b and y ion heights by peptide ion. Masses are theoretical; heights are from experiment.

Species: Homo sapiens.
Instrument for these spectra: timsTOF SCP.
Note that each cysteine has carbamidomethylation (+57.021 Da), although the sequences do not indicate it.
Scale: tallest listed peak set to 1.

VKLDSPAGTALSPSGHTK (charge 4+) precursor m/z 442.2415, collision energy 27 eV
357.182 / 0.27 [y7++]
385.219 / 0.60 [y3]
442.241 / 0.53 [y4]
527.301 / 0.31 [b11++]
529.273 / 0.49 [y5]
543.314 / 0.54 [b5]
626.326 / 0.58 [y6]
691.370 / 0.37 [b15++]
711.404 / 0.14 [b7]
713.352 / 0.30 [y15++]
713.358 / 0.60 [y7]
768.425 / 0.34 [b8]
897.479 / 1.00 [y9]
940.510 / 0.46 [b10]

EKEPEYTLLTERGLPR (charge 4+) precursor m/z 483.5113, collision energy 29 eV
364.214 / 0.80 [y6++]
387.187 / 0.28 [b3]
414.738 / 0.90 [y7++]
471.280 / 0.78 [y8++]
484.240 / 0.25 [b4]
527.822 / 0.96 [y9++]
578.346 / 1.00 [y10++]
613.283 / 0.69 [b5]
724.399 / 0.50 [y12++]
837.446 / 0.52 [y14++]

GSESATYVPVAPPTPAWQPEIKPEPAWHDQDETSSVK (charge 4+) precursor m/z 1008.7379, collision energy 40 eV
533.220 / 0.24 [b6]
573.257 / 0.27 [y10++]
650.336 / 0.11 [y6]
696.284 / 0.32 [b7]
750.342 / 0.22 [y13++]
795.352 / 1.00 [b8]
863.389 / 0.19 [y15++]
892.405 / 0.25 [b9]
893.421 / 0.25 [y8]
983.979 / 0.21 [y17++]
991.473 / 0.44 [b10]
1062.510 / 0.07 [b11]
1338.141 / 0.25 [y23++]
1485.717 / 0.18 [y26++]
1525.753 / 0.03 [b16]

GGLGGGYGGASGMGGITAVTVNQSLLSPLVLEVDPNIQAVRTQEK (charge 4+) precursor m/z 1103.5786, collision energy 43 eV
285.156 / 0.63 [b4]
562.262 / 0.44 [b7]
619.283 / 0.66 [b8]
676.305 / 0.54 [b9]
699.870 / 1.00 [y12++]
747.342 / 0.39 [b10]
831.468 / 0.47 [y7]
834.374 / 0.62 [b11]
920.002 / 0.82 [y16++]
959.527 / 0.08 [y8]
1025.071 / 0.38 [y18++]
1068.587 / 0.69 [y19++]
1125.129 / 0.73 [y20++]
1136.479 / 0.34 [b15]
1181.671 / 0.62 [y21++]
1225.187 / 0.45 [y22++]
1346.237 / 0.35 [y24++]

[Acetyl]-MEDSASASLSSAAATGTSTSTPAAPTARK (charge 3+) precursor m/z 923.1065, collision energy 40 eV
286.679 / 0.33 [y5++]
303.101 / 0.26 [b2]
374.251 / 0.08 [y3]
406.243 / 0.19 [y8++]
418.128 / 0.77 [b3]
456.767 / 0.39 [y9++]
475.299 / 0.20 [y4]
505.160 / 1.00 [b4]
572.352 / 0.32 [y5]
576.197 / 0.43 [b5]
643.389 / 0.19 [y6]
663.229 / 0.49 [b6]
673.357 / 0.41 [y14++]
714.426 / 0.03 [y7]
723.881 / 0.30 [y15++]
734.266 / 0.30 [b7]
759.400 / 0.27 [y16++]
794.918 / 0.76 [y17++]
811.478 / 0.13 [y8]
821.298 / 0.23 [b8]
830.437 / 0.36 [y18++]
873.953 / 0.37 [y19++]
912.526 / 0.52 [y9]
917.469 / 0.83 [y20++]
934.382 / 0.20 [b9]
974.011 / 0.53 [y21++]
999.558 / 0.25 [y10]
1017.527 / 0.64 [y22++]
1021.414 / 0.24 [b10]
1053.045 / 0.39 [y23++]
1096.561 / 0.85 [y24++]
1100.606 / 0.16 [y11]
1132.080 / 0.33 [y25++]
1175.596 / 0.15 [y26++]
1187.638 / 0.03 [y12]
1233.109 / 0.12 [y27++]
1297.631 / 0.18 [y28++]
1345.707 / 0.05 [y14]